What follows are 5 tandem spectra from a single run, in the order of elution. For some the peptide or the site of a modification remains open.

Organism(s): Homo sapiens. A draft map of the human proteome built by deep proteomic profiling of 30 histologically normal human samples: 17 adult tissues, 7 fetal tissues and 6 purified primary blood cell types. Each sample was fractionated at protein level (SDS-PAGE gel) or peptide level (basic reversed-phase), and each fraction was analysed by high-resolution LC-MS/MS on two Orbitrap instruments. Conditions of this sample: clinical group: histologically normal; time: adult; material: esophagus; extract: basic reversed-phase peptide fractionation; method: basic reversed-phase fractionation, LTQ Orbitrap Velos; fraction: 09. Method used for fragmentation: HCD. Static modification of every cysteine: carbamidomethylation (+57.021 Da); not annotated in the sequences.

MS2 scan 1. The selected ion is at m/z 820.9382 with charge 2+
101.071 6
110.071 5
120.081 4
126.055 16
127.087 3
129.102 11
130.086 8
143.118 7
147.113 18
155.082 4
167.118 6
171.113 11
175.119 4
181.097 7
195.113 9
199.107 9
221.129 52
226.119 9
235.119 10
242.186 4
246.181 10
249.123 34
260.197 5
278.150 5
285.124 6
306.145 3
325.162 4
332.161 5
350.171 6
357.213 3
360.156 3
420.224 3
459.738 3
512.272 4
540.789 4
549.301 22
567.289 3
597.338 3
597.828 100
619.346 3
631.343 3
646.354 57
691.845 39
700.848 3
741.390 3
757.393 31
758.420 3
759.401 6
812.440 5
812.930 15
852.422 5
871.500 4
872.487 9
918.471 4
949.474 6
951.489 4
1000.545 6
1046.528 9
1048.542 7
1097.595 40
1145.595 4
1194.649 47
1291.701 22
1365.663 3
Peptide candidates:
1. TFTPPPQLQQ[Deamidated]QQVK - very weak
2. TFTPPPQLQQQQ[Deamidated]VK - very weak
3. TFTPPPQLQQQ[Deamidated]QVK - very weak
These differ only in where the modification sits.
From protein: Small proline-rich protein 3 (SPRR3, Q9UBC9)
Location: 9-22
Organism: Homo sapiens
Neutral mass: 1639.862 Da
Peak assignments for the leading candidate:
- y1, 147.113
- y2, 246.181
- y5, 631.343
- y6, 759.401
- y7, 872.487
- y8, 1000.545
- y9, 1097.595
- y9²⁺, 549.301
- y10, 1194.649
- y10²⁺, 597.828
- y11, 1291.701
- y11²⁺, 646.354
- b2, 249.123
- b3, 350.171
- y1-H2O, 129.102
- y1-NH3, 130.086
- y3-NH3, 357.213
- y9-NH3²⁺, 540.789
- b3-H2O, 332.161
- a2, 221.129
- PP-CO internal, 167.118
- TP-CO internal, 171.113
- TP-H2O internal, 181.097
- PP internal, 195.113
- TP internal, 199.107
- PQ internal, 226.119
- PPPQ internal, 420.224
- Imm-Q, 101.071
- Imm-F, 120.081

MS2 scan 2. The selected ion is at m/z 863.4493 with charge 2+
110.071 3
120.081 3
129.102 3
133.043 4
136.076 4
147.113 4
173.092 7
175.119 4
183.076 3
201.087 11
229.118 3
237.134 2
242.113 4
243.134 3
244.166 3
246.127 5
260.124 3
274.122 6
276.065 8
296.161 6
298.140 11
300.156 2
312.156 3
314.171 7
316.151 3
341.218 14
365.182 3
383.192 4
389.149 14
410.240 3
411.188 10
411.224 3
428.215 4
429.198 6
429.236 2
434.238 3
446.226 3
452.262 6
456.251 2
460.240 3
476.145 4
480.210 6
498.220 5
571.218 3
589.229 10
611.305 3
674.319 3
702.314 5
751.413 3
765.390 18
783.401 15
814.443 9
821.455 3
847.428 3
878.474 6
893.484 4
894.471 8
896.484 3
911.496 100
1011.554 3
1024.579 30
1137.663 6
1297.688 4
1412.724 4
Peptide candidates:
1. EALDCILPPTRPTDK - very strong
Molecular formula: C74H124N20O25S
Neutral mass: 1724.884 Da
Residues whose order the peaks leave open: E1-A2, P9-R11, P12-D14
Peak assignments:
- y1, 147.113
- y4, 460.240
- y7, 814.443
- y8, 911.496
- y8²⁺, 456.251
- y9, 1024.579
- y10, 1137.663
- y11, 1297.688
- y12, 1412.724
- b2, 201.087
- b3, 314.171
- b4, 429.198
- b5, 589.229
- b6, 702.314
- y1-H2O, 129.102
- y8-H2O, 893.484
- y8-NH3, 894.471
- b2-H2O, 183.076
- b3-H2O, 296.161
- b4-H2O, 411.188
- b5-H2O, 571.218
- a2, 173.092
- a6, 674.319
- LD internal, 229.118
- CI-CO internal, 246.127
- CI internal, 274.122
- DC internal, 276.065
- ALD internal, 300.156
- LDC internal, 389.149
- PPTR internal, 452.262
- Imm-C(cam), 133.043

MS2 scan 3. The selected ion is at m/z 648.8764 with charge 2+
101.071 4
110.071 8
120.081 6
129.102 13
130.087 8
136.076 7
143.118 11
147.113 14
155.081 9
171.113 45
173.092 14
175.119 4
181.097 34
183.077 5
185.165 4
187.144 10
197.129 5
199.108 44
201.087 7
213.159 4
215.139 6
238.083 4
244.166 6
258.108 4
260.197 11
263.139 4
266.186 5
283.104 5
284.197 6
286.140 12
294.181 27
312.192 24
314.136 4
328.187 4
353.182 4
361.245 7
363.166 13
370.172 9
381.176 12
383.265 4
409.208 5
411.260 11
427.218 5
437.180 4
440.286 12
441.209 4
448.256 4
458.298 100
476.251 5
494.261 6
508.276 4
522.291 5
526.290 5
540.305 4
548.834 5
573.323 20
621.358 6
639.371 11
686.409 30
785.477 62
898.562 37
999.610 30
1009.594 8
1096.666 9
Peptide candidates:
1. EAPTIVLDPTIK - very strong
Molecular formula: C59H101N13O19
From protein: Titin (TTN, Q8WZ42)
Location: 21301-21312
Organism: Homo sapiens
Neutral mass: 1295.738 Da
Residues whose order the peaks leave open: E1-A2
Peak assignments:
- y1, 147.113
- y2, 260.197
- y3, 361.245
- y4, 458.298
- y5, 573.323
- y6, 686.409
- y7, 785.477
- y8, 898.562
- y9, 999.610
- y10, 1096.666
- y10²⁺, 548.834
- b2, 201.087
- y1-H2O, 129.102
- y1-NH3, 130.087
- y4-H2O, 440.286
- b2-H2O, 183.077
- b4-H2O, 381.176
- b5-H2O, 494.261
- a2, 173.092
- PT-CO internal, 171.113
- PT-H2O internal, 181.097
- IV-CO internal, 185.165
- TI-CO internal, 187.144
- TI-H2O internal, 197.129
- PT internal, 199.108
- IV internal, 213.159
- TI internal, 215.139
- PTI-H2O internal, 294.181
- PTI internal, 312.192
- DPT internal, 314.136
- VLD internal, 328.187
- PTIV internal, 411.260
- LDPT internal, 427.218
- PTIVLD internal, 639.371

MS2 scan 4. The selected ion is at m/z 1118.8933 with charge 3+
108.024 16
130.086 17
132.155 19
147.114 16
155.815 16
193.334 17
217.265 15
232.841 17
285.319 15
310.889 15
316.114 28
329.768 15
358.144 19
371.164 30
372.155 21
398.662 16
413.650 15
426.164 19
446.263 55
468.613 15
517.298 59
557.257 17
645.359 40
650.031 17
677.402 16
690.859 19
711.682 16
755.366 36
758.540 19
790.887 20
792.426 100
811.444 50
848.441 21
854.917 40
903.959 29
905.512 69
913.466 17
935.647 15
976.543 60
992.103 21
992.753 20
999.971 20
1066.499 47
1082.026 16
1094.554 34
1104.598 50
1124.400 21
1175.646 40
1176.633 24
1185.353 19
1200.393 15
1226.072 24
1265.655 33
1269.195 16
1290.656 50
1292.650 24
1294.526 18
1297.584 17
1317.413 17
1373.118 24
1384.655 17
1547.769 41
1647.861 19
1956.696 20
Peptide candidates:
1. LLQANRDPDAGIDEAQVEQDAQALFQAGELK picked at isotope +1 - weak
2. LLQAN[Deamidated]RDPDAGIDEAQVEQDAQALFQAGELK - very weak
3. LLQ[Deamidated]ANRDPDAGIDEAQVEQDAQALFQAGELK - very weak
4. LLQANRDPDAGIDEAQ[Deamidated]VEQDAQALFQAGELK - very weak
From protein: Annexin A5 (ANXA5, P08758)
Location: 156-186
Organism: Homo sapiens
Neutral mass: 3353.658 Da (M+1 peak)
Peak assignments for the leading candidate:
- y1, 147.114
- y4, 446.263
- y5, 517.298
- y6, 645.359
- y7, 792.426
- y8, 905.512
- y9, 976.543
- y10, 1104.598
- y11, 1175.646
- y12, 1290.656
- y14, 1547.769
- b7, 811.444
- b10, 1094.554
- b17²⁺, 903.959
- y1-NH3, 130.086
- DEA internal, 316.114

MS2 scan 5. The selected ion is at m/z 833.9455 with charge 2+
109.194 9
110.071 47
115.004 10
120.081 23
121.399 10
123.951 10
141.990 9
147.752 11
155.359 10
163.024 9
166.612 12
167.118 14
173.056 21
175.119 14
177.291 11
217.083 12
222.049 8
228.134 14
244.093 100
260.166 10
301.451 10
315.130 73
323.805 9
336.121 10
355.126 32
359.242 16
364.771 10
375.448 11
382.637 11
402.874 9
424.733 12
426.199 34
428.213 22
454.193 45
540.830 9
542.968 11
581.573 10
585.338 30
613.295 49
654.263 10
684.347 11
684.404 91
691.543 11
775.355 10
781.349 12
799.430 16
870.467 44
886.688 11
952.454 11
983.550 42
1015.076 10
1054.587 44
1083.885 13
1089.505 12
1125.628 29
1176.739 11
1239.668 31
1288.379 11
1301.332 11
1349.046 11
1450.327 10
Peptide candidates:
1. [Carbamyl]-EAALNAALADVPELAR - very strong
Molecular formula: C71H119N21O25
From protein: 1,4-alpha-glucan-branching enzyme (GBE1, Q04446)
Location: 15-30
Organism: Homo sapiens
Neutral mass: 1665.876 Da
Residues whose order the peaks leave open: P12-E13, L14-A15
Peak assignments:
- y1, 175.119
- y3, 359.242
- y5, 585.338
- y6, 684.404
- y7, 799.430
- y8, 870.467
- y9, 983.550
- y10, 1054.587
- y11, 1125.628
- y12, 1239.668
- b1, 173.056
- b2, 244.093
- b3, 315.130
- b4, 428.213
- b6, 613.295
- LN internal, 228.134